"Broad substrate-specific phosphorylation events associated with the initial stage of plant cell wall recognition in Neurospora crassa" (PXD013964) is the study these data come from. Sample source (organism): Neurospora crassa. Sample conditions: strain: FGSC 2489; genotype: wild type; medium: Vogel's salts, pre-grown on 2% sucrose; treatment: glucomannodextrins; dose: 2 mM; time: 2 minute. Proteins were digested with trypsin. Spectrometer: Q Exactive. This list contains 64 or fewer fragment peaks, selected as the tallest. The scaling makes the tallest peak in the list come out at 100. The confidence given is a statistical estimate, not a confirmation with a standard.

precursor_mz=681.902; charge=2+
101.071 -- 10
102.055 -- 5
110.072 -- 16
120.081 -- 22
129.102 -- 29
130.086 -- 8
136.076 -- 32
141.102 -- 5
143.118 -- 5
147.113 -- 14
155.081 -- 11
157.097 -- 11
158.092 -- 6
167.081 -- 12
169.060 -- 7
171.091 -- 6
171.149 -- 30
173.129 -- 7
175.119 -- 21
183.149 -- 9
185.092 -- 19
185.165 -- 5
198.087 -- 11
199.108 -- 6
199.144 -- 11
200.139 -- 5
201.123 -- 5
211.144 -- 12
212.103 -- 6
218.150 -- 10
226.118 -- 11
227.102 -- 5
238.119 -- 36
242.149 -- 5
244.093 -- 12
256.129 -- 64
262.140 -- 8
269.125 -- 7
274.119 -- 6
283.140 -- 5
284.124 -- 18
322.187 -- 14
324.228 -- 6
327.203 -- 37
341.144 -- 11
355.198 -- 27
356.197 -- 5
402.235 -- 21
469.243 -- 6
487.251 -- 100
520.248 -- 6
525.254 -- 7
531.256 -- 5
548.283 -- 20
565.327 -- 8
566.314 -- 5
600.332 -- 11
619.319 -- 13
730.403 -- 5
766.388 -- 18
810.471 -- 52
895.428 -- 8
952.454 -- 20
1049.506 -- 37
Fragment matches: y1 147.113, y2 262.140, y4 487.251, y5 600.332, y7 810.471, b2 199.144, y1-18 129.102, y1-17 130.086, y4-18 469.243, a2 171.149, int PSA-18 238.119, int PSA 256.129, int PII 324.228, int PQD 341.144, int VPSA 355.198, imm. Q 101.071
Interpretation: VVPSAVPIIPQDK, probability 0.99
PTMs: none | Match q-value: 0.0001 | From protein: Bromo domain-containing protein (NCU02078, Q7SEY6) | Position in protein: 472-484 | Organism: Neurospora crassa | Neutral mass: 1361.789 Da